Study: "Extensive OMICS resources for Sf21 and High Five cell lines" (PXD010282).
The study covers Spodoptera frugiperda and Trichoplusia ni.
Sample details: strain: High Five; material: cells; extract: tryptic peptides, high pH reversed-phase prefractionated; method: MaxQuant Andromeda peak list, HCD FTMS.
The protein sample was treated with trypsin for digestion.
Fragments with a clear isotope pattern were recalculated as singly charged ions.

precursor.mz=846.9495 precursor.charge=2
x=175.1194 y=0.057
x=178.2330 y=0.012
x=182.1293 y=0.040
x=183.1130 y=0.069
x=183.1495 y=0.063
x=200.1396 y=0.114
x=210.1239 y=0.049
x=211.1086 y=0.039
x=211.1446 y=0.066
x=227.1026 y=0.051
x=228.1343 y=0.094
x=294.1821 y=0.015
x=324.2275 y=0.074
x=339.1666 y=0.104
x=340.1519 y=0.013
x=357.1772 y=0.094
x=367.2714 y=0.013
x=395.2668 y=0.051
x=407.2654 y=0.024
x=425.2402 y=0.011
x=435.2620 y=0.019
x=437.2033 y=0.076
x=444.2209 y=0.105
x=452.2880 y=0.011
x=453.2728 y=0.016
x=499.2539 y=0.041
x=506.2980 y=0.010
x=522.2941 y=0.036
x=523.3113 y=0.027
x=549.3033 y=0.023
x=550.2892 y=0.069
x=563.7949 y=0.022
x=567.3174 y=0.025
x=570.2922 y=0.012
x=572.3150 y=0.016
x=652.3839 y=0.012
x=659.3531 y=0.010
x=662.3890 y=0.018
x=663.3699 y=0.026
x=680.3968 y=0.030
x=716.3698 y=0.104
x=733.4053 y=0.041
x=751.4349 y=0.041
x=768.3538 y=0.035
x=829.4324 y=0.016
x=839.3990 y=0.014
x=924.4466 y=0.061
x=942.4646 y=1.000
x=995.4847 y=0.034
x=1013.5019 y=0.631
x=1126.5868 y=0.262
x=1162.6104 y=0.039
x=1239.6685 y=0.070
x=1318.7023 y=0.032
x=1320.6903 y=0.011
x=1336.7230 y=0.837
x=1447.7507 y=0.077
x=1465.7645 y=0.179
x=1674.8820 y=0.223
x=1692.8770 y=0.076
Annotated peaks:
mz,ion
175.1194,y1 +R
444.2209,y4 +PGD
572.3150,y5 +K
659.3531,y6 +S
716.3698,y7 +G
942.4646,y9 +PE
1013.5019,y10 +A
1126.5868,y11 +L
563.7949,y11++
1239.6685,y12 +L
1336.7230,y13 +P
1465.7645,y14 +E
228.1343,b2 +QV
357.1772,b3 +E
567.3174,b5 +PL
680.3968,b6 +L
751.4349,b7 +A
924.4466,y9-H2O
995.4847,y10-H2O
1318.7023,y13-H2O
1447.7507,y14-H2O
210.1239,b2-H2O
211.1086,b2-NH3
339.1666,b3-H2O
340.1519,b3-NH3
437.2033,b4-NH3
549.3033,b5-H2O
550.2892,b5-NH3
662.3890,b6-H2O
663.3699,b6-NH3
200.1396,a2
183.1495,internal PL-CO
211.1446,internal PL
227.1026,internal EP
324.2275,internal PLL
395.2668,internal PLLA
453.2728,internal EPLL
499.2539,internal PEGSK
Proposed sequence: QVEPLLAPEGSKPGDR (high, 99%)
Modifications: none; Molecular formula: C73H121N21O25; Monoisotopic mass: 1691.8842 Da; Error: +0.1 ppm; Matched intensity: 86%; Cleavages seen: 11 of 15; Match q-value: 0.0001; Order taken from the database: Q1-V2, P8-E9, P13-D15